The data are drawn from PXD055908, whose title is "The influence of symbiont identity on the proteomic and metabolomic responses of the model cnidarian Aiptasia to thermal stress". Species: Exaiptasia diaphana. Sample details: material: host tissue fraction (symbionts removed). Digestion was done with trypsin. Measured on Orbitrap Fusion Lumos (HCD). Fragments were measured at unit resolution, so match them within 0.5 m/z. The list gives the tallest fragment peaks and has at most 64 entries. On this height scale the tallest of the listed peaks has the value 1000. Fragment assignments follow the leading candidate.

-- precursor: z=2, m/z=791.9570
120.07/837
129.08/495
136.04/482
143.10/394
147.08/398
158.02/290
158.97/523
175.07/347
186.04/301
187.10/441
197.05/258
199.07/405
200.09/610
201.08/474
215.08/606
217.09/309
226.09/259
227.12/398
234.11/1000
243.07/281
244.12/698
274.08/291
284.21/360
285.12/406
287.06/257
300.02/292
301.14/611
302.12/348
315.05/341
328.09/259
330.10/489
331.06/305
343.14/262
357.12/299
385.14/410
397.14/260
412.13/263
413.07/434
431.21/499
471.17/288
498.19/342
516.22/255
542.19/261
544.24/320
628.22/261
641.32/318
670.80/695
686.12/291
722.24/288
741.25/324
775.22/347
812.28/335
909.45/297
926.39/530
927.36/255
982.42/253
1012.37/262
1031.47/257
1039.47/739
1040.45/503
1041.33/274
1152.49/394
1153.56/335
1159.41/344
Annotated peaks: y9 = 1039.47, y2 = 244.12, b2 = 215.08, y8 = 926.39, y9 M+1 = 1040.45, b4 = 431.21, y1-H2O = 129.08, a2 = 187.10, y1 = 147.08, y10 = 1152.49, y10 M+1 = 1153.56, b5 = 544.24, y6 = 641.32, y3 = 357.12, y8-NH3 = 909.45, a3 = 274.08, y4 = 471.17, y5 = 542.19, y2-H2O = 226.09, b2-H2O = 197.05, a5 = 516.22, y8 M+1 = 927.36
Leading candidate: ITSEILD(cam)IVANLPK
Certainty: 75%